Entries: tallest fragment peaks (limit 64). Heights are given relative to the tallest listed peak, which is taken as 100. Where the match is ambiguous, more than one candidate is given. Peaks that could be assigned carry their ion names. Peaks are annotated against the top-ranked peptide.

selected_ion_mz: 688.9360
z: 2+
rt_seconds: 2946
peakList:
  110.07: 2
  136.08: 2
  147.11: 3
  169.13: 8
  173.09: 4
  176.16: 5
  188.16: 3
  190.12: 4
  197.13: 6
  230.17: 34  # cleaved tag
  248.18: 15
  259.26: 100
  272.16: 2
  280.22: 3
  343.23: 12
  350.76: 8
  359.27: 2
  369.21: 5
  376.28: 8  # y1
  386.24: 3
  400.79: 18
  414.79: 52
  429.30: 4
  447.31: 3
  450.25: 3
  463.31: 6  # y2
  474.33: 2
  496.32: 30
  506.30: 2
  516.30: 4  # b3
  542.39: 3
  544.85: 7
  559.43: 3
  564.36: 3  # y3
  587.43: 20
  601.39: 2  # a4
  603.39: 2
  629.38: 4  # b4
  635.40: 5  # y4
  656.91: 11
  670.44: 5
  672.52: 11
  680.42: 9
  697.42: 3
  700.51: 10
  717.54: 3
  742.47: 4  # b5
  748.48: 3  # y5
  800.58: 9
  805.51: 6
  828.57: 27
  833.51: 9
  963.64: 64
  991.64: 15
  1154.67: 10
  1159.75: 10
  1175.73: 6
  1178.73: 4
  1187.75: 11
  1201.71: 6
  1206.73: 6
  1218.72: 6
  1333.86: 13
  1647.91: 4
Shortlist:
#1 (tmt)-ATNILATSK(tmt)	0.90
Modifications: a TMT 6/10/11-plex tag on the N-terminus and a TMT 6/10/11-plex tag on K9
Formula: C55[13C]8H111N13[15N]2O18
Calculated mass: 1375.8441 Da
Mass error: +9.7 ppm
Protein match: UDP-N-acetylmuramoylalanine--D-glutamate ligase (murD, Q03522)
Position in protein: 333-341
Measured neutral mass: 1375.857 Da
Residues whose order the peaks leave open: A1-N3

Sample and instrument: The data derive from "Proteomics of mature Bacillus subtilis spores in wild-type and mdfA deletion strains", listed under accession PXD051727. Taxonomy: Bacillus subtilis PY79. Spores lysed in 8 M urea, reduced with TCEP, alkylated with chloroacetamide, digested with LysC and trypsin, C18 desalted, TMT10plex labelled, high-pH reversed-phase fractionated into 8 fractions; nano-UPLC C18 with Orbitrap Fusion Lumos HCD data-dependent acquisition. Experimental condition: strain: PY79; material: mature spores; extract: high pH reversed-phase peptide fraction; fraction: 6. Peptides were produced with trypsin as the protease.